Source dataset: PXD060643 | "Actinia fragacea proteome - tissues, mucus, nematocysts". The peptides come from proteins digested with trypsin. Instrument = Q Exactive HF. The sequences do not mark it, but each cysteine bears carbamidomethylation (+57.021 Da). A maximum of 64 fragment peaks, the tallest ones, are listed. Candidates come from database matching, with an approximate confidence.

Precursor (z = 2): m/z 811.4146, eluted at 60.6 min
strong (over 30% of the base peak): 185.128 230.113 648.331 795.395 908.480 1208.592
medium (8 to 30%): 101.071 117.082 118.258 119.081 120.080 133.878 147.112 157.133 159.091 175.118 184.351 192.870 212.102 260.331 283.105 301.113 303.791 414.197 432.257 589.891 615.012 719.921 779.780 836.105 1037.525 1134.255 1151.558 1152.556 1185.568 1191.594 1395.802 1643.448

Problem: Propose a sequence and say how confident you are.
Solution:
  IATQGNEIFSEWVK, probability 0.99

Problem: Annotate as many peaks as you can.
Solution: y1 147.112, y3 432.257, y5 648.331, y6 795.395, y7 908.480, y8 1037.525, y9 1151.558, y10 1208.592, b2 185.128, a2 157.133, int(TQ-H2O) 212.102, int(TQ) 230.113, int(GNE) 301.113, int(GNEI) 414.197, imm(Q) 101.071, imm(F) 120.080, imm(W) 159.091, y9 iso1 1152.556